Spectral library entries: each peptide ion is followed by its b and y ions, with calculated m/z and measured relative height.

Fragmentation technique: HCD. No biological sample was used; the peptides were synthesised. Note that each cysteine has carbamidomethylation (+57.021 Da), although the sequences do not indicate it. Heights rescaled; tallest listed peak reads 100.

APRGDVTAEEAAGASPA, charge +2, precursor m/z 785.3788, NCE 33
169.097 <100> <b2+>,
187.108 <49> <y2+>,
274.140 <10> <y3+>,
345.177 <78> <y4+>,
384.704 <6> <b8++>,
449.225 <21> <b9++>,
473.235 <4> <y6+>,
497.247 <19> <b5+>,
513.746 <55> <b10++>,
549.265 <40> <b11++>,
596.315 <18> <b6+>,
613.294 <14> <b13++>,
697.363 <19> <b7+>,
740.855 <8> <b16++>,
768.400 <32> <b8+>,
897.442 <44> <b9+>,
1026.485 <52> <b10+>,
1097.522 <44> <b11+>,
1225.581 <73> <b13+>,
1296.618 <7> <b14+>,
1383.650 <14> <b15+>

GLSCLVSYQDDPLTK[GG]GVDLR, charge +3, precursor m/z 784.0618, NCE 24
171.113 <11> <b2+>,
288.203 <14> <y2+>,
418.175 <8> <b4+>,
531.260 <11> <b5+>,
556.825 <29> <y9++>,
559.320 <18> <y5+>,
630.328 <16> <b6+>,
671.852 <10> <y11++>,
735.881 <9> <y12++>,
801.458 <11> <y6+>,
817.413 <23> <y13++>,
860.929 <100> <y14++>,
910.463 <76> <y15++>,
967.005 <42> <y16++>,
1047.020 <10> <y17++>,
1090.536 <23> <y18++>,
1112.642 <18> <y9+>,
1227.669 <8> <y10+>

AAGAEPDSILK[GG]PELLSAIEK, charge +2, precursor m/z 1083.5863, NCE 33
147.113 <4> <y1+>,
200.103 <15> <b3+>,
271.140 <14> <b4+>,
276.155 <5> <y2+>,
389.239 <5> <y3+>,
400.183 <10> <b5+>,
460.277 <6> <y4+>,
547.309 <11> <y5+>,
660.393 <7> <y6+>,
773.477 <7> <y7+>,
812.378 <6> <b9+>,
883.999 <15> <y15++>,
925.463 <8> <b10+>,
999.572 <100> <y9+>,
1167.600 <8> <b11+>,
1241.710 <31> <y10+>,
1354.794 <18> <y11+>,
1467.878 <5> <y12+>,
1554.910 <5> <y13+>,
1766.990 <15> <y15+>

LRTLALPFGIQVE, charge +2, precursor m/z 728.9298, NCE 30
148.060 <22> <y1+>,
247.129 <33> <y2+>,
270.192 <2> <b2+>,
375.187 <12> <y3+>,
383.253 <9> <b7++>,
456.787 <3> <b8++>,
484.324 <4> <b4+>,
485.298 <32> <b9++>,
488.271 <1> <y4+>,
541.840 <12> <b10++>,
545.293 <1> <y5+>,
555.361 <18> <b5+>,
605.869 <7> <b11++>,
655.403 <9> <b12++>,
668.445 <100> <b6+>,
692.361 <1> <y6+>,
765.498 <2> <b7+>,
789.414 <25> <y7+>,
902.498 <4> <y8+>,
912.567 <20> <b8+>,
969.588 <62> <b9+>,
1082.672 <44> <b10+>,
1210.731 <38> <b11+>,
1309.799 <1> <b12+>

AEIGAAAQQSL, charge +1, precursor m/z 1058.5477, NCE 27
132.102 <3> <y1+>,
201.087 <7> <b2+>,
219.134 <17> <y2+>,
314.171 <10> <b3+>,
347.193 <36> <y3+>,
371.193 <13> <b4+>,
442.230 <46> <b5+>,
475.251 <40> <y4+>,
513.267 <99> <b6+>,
546.288 <30> <y5+>,
584.304 <100> <b7+>,
617.325 <22> <y6+>,
688.362 <10> <y7+>,
712.362 <76> <b8+>,
745.384 <28> <y8+>,
840.421 <69> <b9+>,
858.468 <32> <y9+>,
927.453 <32> <b10+>,
987.511 <1> <y10+>

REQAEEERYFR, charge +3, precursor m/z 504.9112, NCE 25
175.119 <7> <y1+>,
286.151 <2> <b2+>,
307.648 <2> <b5++>,
321.180 <11> <y4++>,
322.187 <2> <y2+>,
385.701 <100> <y5++>,
414.210 <3> <b3+>,
450.222 <26> <y6++>,
485.247 <8> <b4+>,
514.743 <7> <y7++>,
596.273 <2> <b9++>,
614.289 <22> <b5+>,
669.807 <16> <b10++>,
678.813 <13> <y10++>,
743.332 <39> <b6+>,
872.374 <5> <b7+>

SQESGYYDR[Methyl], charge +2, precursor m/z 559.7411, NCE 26
189.135 <6> <y1+>,
216.098 <70> <b2+>,
304.162 <4> <y2+>,
345.140 <17> <b3+>,
432.173 <3> <b4+>,
467.225 <15> <y3+>,
489.194 <1> <b5+>,
516.225 <2> <y8++>,
630.288 <9> <y4+>,
687.310 <30> <y5+>,
774.342 <62> <y6+>,
903.384 <100> <y7+>

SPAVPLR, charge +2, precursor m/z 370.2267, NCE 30
175.119 <27> <y1+>,
185.092 <29> <b2+>,
256.129 <36> <b3+>,
288.203 <3> <y2+>,
326.711 <28> <y6++>,
355.198 <2> <b4+>,
385.256 <88> <y3+>,
484.324 <41> <y4+>,
555.361 <100> <y5+>,
652.414 <9> <y6+>

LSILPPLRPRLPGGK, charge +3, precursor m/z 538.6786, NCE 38
147.113 <3> <y1+>,
201.123 <24> <b2+>,
204.134 <2> <y2+>,
314.207 <5> <b3+>,
358.208 <7> <y4+>,
471.293 <2> <y5+>,
545.846 <8> <y10++>,
594.372 <100> <y11++>,
650.914 <45> <y12++>,
707.456 <45> <y13++>,
724.446 <7> <y7+>,
750.972 <77> <y14++>,
1090.684 <2> <y10+>,
1187.737 <3> <y11+>

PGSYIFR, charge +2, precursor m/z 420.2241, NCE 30
155.081 <18> <b2+>,
175.119 <14> <y1+>,
242.114 <8> <b3+>,
322.187 <7> <y2+>,
405.177 <2> <b4+>,
435.271 <12> <y3+>,
598.335 <13> <y4+>,
685.367 <31> <y5+>,
742.388 <100> <y6+>

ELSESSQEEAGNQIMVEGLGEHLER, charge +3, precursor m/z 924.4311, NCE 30
175.119 <23> <y1+>,
243.134 <32> <b2+>,
277.656 <3> <y4++>,
304.162 <15> <y2+>,
330.166 <13> <b3+>,
370.688 <3> <y6++>,
417.246 <16> <y3+>,
455.741 <13> <y8++>,
520.262 <5> <y9++>,
546.241 <5> <b5+>,
554.305 <37> <y4+>,
569.796 <4> <y10++>,
635.316 <18> <y11++>,
683.347 <6> <y5+>,
740.369 <72> <y6+>,
761.331 <7> <b7+>,
841.420 <25> <y15++>,
853.453 <19> <y7+>,
876.939 <25> <y16++>,
910.474 <88> <y8+>,
941.460 <25> <y17++>,
1005.981 <26> <y18++>,
1019.416 <5> <b9+>,
1039.517 <97> <y9+>,
1070.010 <15> <y19++>,
1113.526 <26> <y20++>,
1138.585 <67> <y10+>,
1147.475 <6> <b11+>,
1157.042 <20> <y21++>,
1265.080 <22> <y23++>,
1269.626 <100> <y11+>,
1382.710 <28> <y12+>,
1681.833 <6> <y15+>

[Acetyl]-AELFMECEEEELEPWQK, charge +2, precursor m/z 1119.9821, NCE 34
147.113 <4> <y1+>,
243.098 <33> <b2+>,
275.171 <17> <y2+>,
356.182 <72> <b3+>,
461.251 <10> <y3+>,
503.250 <52> <b4+>,
558.303 <100> <y4+>,
634.291 <15> <b5+>,
687.346 <12> <y5+>,
763.333 <9> <b6+>,
800.430 <4> <y6+>,
929.473 <5> <y7+>,
1058.515 <3> <y8+>,
1187.558 <3> <y9+>,
1316.600 <2> <y10+>,
1476.631 <3> <y11+>,
1605.674 <2> <y12+>